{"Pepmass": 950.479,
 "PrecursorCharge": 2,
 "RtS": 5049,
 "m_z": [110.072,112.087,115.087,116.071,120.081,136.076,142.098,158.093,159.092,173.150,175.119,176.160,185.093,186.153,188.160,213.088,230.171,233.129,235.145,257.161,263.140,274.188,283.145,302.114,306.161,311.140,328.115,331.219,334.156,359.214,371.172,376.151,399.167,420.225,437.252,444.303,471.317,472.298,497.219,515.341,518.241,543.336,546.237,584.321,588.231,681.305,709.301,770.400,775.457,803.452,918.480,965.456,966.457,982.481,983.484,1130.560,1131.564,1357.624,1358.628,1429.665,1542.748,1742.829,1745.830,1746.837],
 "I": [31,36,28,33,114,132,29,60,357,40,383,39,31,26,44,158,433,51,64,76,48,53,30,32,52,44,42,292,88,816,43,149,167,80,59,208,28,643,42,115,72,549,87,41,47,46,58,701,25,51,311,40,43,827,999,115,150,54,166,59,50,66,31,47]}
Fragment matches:
  112.087 imm R-NH3
  120.081 imm F
  136.076 imm Y
  158.093 y1-NH3+
  159.092 imm W
  175.119 y1+
  185.093 int(DP-CO)
  213.088 int(DP)
  230.171 intact tag
  235.145 int(YV-CO)
  257.161 y2-NH3+
  263.140 int(YV)
  274.188 y2+
  283.145 int(FY-CO)
  302.114 int(DW)
  306.161 int(WF-CO)
  311.140 int(FY)
  328.115 int(DPD)
  331.219 a1+
  334.156 int(WF)
  359.214 b1+
  376.151 int(PYD)
  399.167 int(PDW)
  420.225 y3-NH3+
  437.252 y3+
  444.303 a2+
  472.298 b2+
  497.219 int(WFY)
  515.341 a3+
  543.336 b3+
  546.237 int(PDWF)
  584.321 y4+
  588.231 int(PYDPD)
  709.301 int(PDWFY)
  770.400 y5+
  775.457 a5+
  803.452 b5+
  918.480 b6+
  965.456 y7-NH3+
  966.457 y7-NH3+ isotope
  982.481 y7+
  983.484 y7+ isotope
  1130.560 b8+
  1131.564 b8+ isotope
  1357.624 y10+
Assignment: [TMT6plex]-ELAPYDPDWFYVR (confidence 0.99)
Formula: C89[13C]4H127N18[15N]O24
Calculated monoisotopic mass: 1898.9406 Da
Explained intensity: 91%
Backbone bonds with an ion: 10 of 12
Protein match: Small ribosomal subunit protein eS19A (RpS19a, P39018)
Location: 44-56
Species: Drosophila melanogaster
Observed mass: 1898.943 Da
Stretches of unproven order: P4-Y5, P7-D8

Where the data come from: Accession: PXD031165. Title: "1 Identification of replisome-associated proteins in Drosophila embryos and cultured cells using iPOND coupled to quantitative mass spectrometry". The sample material stems from Drosophila melanogaster. Conditions of this sample: extract: iPOND streptavidin pull-down of EdU-labelled nascent chromatin; multiplexed conditions: EdU pulse and thymidine chase replicates. Peptides were produced with trypsin as the protease. The fragmentation method was HCD.